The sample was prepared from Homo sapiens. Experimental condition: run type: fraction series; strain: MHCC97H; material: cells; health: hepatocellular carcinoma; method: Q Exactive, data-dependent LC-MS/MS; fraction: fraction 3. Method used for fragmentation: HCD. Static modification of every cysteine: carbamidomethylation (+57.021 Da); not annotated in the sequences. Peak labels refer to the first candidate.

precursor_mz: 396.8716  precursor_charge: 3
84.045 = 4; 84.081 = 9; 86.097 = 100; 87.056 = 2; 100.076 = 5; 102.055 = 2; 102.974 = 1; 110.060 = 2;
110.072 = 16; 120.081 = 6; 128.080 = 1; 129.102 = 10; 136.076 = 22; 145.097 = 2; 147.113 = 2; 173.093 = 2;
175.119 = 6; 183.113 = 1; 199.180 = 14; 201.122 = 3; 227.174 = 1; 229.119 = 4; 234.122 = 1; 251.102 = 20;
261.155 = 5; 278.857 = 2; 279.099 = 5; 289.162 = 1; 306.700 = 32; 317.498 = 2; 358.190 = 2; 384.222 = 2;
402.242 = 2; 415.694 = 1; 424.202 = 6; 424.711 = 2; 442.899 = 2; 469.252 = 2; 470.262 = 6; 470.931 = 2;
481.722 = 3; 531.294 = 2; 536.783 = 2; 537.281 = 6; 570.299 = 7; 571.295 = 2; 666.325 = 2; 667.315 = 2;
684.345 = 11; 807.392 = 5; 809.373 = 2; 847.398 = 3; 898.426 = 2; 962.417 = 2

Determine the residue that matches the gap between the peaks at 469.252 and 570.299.
The two peaks differ by 101.047; this matches threonine (T), residue mass 101.048.

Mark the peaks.
147.113  y1
261.155  y2
469.252  y4
570.299  y5
684.345  y6
847.398  y7
424.202  y7++
962.417  y8
481.722  y8++
227.174  b2
129.102  y1-H2O
666.325  y6-H2O
667.315  y6-NH3
415.694  y7-NH3++
199.180  a2
145.097  int. TA-CO
173.093  int. TA
201.122  int. LD-CO
229.119  int. LD
251.102  int. DY-CO
279.099  int. DY
84.081  K-NH3 immonium
86.097  L/I immonium
87.056  N immonium
110.072  H immonium
136.076  Y immonium

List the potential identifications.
{"ILDYNTAHNK": "99%"}